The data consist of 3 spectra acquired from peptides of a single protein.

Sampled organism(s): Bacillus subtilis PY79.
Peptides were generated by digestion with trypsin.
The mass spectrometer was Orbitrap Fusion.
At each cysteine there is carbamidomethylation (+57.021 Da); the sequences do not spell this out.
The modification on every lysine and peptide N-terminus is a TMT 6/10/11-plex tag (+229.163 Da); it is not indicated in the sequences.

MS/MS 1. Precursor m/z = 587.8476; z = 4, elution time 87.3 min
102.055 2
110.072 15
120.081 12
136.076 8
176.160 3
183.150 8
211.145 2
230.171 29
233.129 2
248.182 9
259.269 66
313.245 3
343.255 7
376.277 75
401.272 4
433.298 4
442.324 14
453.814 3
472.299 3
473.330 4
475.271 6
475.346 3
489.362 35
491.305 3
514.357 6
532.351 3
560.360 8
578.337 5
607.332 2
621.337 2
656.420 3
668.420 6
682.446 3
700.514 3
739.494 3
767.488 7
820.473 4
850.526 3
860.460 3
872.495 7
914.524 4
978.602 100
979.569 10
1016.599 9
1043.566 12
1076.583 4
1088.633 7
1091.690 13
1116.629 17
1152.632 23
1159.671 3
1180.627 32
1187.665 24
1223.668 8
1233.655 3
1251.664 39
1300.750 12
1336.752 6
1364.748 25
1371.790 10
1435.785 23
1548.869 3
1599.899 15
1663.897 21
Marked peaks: y1+ +K (376.277), y2+ +L (489.362), b1+ +L (343.255), b2+ +V (442.324), b4+ +PE (668.420), b5+ +V (767.488), b6+ +M(+15.99) (914.524), b7+ +E (1043.566), b8+ +H (1180.627), b9+ +A (1251.664), b10+ +L (1364.748), b11+ +A (1435.785), b12+ +L (1548.869), b13+ +D (1663.897), b6-CH4SO+ (850.526), b7-CH4SO+ (979.569), b8-CH4SO+ (1116.629), b9-CH4SO+ (1187.665), b9-H2O+ (1233.655), b10-CH4SO+ (1300.750), b11-CH4SO+ (1371.790), b13-CH4SO+ (1599.899), a5+ (739.494), a8+ (1152.632), a9+ (1223.668), a10+ (1336.752), imm. E (102.055), imm. H (110.072), cleaved tag (230.171)
Potential peptides:
1) LVPEVM(+15.99)EHALALDVPLK (almost certain, 99%)

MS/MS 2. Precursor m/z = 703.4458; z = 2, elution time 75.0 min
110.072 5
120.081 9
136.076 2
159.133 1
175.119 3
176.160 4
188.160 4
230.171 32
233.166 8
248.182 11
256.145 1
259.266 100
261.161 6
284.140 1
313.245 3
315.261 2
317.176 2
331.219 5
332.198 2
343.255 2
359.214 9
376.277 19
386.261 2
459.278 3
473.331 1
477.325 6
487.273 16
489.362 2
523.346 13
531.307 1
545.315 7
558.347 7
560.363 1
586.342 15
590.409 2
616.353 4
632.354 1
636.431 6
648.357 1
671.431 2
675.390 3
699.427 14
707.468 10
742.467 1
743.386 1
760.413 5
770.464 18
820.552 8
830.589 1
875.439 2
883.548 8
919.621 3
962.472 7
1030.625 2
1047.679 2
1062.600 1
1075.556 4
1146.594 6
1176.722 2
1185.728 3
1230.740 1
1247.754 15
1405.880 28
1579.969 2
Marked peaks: y1+ +K (376.277), y2+ +F (523.346), y3+ +I (636.431), y4+ +A (707.468), y5+ +I (820.552), y6+ +V (919.621), y7+ +Q (1047.679), b1+ +E (359.214), b2+ +Q (487.273), b3+ +V (586.342), b4+ +I (699.427), b5+ +A (770.464), b6+ +I (883.548), b7+ +F (1030.625), a1+ (331.219), a2+ (459.278), a3+ (558.347), a4+ (671.431), a5+ (742.467), parent+ (1405.880), internal AIF (332.198), imm. F (120.081), cleaved tag (230.171)
Potential peptides:
1) EQVIAIFK (almost certain, 99%)

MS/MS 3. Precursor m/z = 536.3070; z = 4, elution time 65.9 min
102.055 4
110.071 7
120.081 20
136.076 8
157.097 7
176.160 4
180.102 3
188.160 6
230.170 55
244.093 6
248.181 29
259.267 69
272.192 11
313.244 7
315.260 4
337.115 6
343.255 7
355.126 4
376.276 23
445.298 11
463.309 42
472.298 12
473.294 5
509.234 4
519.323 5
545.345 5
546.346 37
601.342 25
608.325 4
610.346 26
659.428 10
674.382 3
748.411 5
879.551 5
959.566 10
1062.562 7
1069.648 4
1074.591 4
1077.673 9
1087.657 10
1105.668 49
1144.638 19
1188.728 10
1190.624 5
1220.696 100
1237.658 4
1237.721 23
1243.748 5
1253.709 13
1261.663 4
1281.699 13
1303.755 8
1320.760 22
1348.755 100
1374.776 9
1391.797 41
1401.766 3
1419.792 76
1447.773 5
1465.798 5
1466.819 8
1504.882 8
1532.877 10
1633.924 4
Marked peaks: y1+ +K (376.276), y2+ +S (463.309), y3+ +M(+15.99) (610.346), b1+ +L (343.255), b2+ +E (472.298), b3+ +E (601.342), b4+ +F (748.411), b5+ +K (1105.668), b6+ +D (1220.696), b7+ +Q (1348.755), b8+ +A (1419.792), b9+ +L (1532.877), y2-H2O+ (445.298), y3-CH4SO+ (546.346), y4-CH4SO+ (659.428), b5-H2O+ (1087.657), a1+ (315.260), a5+ (1077.673), a7+ (1320.760), a8+ (1391.797), a9+ (1504.882), internal DQ (244.093), internal KD (473.294), imm. E (102.055), imm. F (120.081), cleaved tag (230.170)
Potential peptides:
1) LEEFKDQALM(+15.99)SK (almost certain, 99%)

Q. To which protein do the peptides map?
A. DNA polymerase I (polA, O34996).

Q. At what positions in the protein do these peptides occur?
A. LEEFKDQALMSK (232-243), EQVIAIFK (269-276), LVPEVMEHALALDVPLK (851-867).

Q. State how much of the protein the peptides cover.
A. 37 of 880 residues covered (4%).